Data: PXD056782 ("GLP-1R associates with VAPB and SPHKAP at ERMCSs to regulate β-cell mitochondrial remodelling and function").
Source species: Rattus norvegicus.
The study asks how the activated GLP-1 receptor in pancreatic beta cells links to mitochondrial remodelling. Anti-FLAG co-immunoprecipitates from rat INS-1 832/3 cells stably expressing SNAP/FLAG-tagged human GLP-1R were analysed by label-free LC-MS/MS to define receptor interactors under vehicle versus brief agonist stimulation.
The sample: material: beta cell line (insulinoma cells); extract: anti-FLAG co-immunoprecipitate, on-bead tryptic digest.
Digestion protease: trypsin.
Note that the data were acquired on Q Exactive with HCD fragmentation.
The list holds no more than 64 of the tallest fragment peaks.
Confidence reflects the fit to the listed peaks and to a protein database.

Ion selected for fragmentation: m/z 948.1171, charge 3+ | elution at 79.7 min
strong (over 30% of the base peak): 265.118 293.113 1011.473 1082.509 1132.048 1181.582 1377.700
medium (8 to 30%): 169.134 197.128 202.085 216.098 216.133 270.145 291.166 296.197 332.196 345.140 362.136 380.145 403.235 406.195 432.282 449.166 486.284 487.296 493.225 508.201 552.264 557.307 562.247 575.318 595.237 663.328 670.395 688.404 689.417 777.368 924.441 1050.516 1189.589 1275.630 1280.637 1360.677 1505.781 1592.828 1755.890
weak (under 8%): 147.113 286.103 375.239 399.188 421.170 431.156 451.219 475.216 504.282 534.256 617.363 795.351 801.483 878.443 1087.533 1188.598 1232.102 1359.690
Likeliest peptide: YESSLYSQEYSKPVVASFNGLSDGSK 99%
Modified residues: none
Chemical formula: C126H188N30O45
Precursor mass error: -1.8 ppm
Backbone bonds with an ion: 20 of 25
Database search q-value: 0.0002
From protein: Microtubule-associated protein 1B (Map1b, P15205)
Protein positions: 1159-1184
Organism: Rattus norvegicus
Stretches of unproven order: Y1-E2, S7-E9, G20-L21, G24-S25
Ions assigned: y1 at 147.113, internal PV-CO at 169.134, internal PV at 197.128, internal SQ at 216.098, y2-H2O at 216.133, a2 at 265.118, y3 at 291.166, b2 at 293.113, internal PVV at 296.197, internal SQE at 345.140, b3-H2O at 362.136, b3 at 380.145, y4 at 406.195, internal QEY at 421.170, b4-H2O at 449.166, internal SSLY at 451.219, y5-H2O at 475.216, y5 at 493.225, internal YSQE at 508.201, b5-H2O at 562.247, y7 at 663.328, y8 at 777.368, y17++ at 878.443, y9 at 924.441, y10 at 1011.473, y20++ at 1050.516, y11 at 1082.509, y21++ at 1132.048, y12 at 1181.582, y22++ at 1188.598, y23++ at 1232.102, y24++ at 1275.630, y13 at 1280.637, y14-H2O at 1359.690, y14-NH3 at 1360.677, y14 at 1377.700, y15 at 1505.781, y16 at 1592.828, y17 at 1755.890